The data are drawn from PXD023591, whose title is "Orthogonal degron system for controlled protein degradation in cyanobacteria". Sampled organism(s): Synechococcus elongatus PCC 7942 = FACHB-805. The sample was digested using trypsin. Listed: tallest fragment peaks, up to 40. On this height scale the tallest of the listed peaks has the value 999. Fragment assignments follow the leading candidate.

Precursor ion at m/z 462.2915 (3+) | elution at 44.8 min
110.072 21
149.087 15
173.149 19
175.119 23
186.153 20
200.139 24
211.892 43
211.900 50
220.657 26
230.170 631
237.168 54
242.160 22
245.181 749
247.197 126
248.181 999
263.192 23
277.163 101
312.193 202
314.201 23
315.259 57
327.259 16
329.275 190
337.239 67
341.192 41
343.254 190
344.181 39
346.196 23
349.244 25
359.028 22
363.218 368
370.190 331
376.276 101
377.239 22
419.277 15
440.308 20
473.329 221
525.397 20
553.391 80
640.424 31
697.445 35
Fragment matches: 376.276 = y1 | 473.329 = y2 | 237.168 = y2 2+ | 343.254 = b1 | 440.308 = b2 | 553.391 = b3 | 640.424 = b4 | 697.445 = b5 | 315.259 = a1 | 525.397 = a3 | 230.170 = tag ion
Best hit: (+229.16)-IPLSGTNPK(+229.16)
Estimated probability: 99%
Competing matches: none close
Modified residues: a TMT 6/10/11-plex tag on the N-terminus and a TMT 6/10/11-plex tag on K9
Elemental formula: C57[13C]8H111N13[15N]2O17
Calculated monoisotopic mass: 1383.8491 Da
Mass error: +2.5 ppm
Explained intensity: 28%
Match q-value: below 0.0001
Measured neutral mass: 1383.853 Da